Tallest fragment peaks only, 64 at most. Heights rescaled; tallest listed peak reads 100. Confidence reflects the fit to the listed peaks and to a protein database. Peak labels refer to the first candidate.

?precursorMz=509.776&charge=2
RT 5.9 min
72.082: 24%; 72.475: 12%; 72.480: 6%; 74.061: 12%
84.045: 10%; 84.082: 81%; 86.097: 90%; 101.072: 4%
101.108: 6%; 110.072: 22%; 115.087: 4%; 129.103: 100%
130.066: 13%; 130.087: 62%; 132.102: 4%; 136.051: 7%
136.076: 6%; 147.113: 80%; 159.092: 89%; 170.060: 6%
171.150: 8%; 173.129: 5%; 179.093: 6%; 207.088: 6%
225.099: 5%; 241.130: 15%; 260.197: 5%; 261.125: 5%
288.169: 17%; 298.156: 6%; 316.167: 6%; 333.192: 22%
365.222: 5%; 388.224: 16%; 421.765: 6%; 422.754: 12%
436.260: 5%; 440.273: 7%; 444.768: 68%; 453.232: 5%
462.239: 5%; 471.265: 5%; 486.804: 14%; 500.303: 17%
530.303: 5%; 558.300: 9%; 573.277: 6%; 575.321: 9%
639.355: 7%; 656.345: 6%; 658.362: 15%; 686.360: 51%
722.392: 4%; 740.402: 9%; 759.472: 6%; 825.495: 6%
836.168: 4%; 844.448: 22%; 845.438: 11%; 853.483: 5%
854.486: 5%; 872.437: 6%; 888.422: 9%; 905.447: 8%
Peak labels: 84.045 = immonium Q-17; 84.082 = immonium K-17; 86.097 = immonium L/I; 101.072 = immonium Q; 101.108 = immonium K; 129.103 = y(1)-18; 130.087 = y(1)-17; 147.113 = y(1); 159.092 = immonium W; 173.129 = a(2); 316.167 = y(2)-17; 333.192 = y(2); 453.232 = y(7)(2+); 471.265 = b(4); 530.303 = a(5); 558.300 = b(5); 658.362 = a(6); 686.360 = b(6); 844.448 = a(7); 872.437 = b(7); 888.422 = y(7)-17; 905.447 = y(7)
Assignment: ISRNSQWK
How sure: 98%
Runners-up: none found
Formula: C44H71N15O13
Theoretical neutral mass: 1017.5356 Da
Matched intensity: 62%
Cleavages seen: 5 of 7
Protein match: Lipoprotein (NITMOv2_3791, A0A0K2GGW7)
Location: 53-60
Taxon: Nitrospira moscoviensis
Observed mass: 1017.537 Da
Cleavage: one end was not made by the enzyme
Order taken from the database: S2-N4

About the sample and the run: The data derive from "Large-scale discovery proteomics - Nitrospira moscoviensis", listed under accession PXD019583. The biological material was derived from Nitrospira moscoviensis. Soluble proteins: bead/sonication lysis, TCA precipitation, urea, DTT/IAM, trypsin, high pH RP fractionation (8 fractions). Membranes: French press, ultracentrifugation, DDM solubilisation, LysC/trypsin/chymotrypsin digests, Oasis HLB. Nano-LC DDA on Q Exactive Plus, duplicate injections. The digest was prepared with trypsin.